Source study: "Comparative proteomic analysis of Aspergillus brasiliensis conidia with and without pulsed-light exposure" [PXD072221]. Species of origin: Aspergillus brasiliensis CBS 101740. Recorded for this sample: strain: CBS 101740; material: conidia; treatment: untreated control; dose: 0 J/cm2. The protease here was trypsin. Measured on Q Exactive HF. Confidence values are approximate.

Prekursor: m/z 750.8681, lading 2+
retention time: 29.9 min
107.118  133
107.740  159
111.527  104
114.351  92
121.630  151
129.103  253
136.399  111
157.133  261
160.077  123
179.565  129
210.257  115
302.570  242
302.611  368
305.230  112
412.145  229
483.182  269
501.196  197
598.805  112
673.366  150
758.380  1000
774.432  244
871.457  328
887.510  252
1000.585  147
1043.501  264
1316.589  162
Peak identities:
y8+ 758.380
y9+ +L 871.457
y11+ +GD 1043.501
y14+ +SGE 1316.589
a2+ 157.133
Peptide call: ALSGEGDLPASGAEAR 90%
Modified residues: none
Formula: C61H101N19O25
Monoisotopic mass: 1499.7216 Da
Intensity explained: 35%
Cleavages seen: 4 of 15
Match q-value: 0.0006
Order taken from the database: A1-L2, S3-E5, G6-D7, P9-R16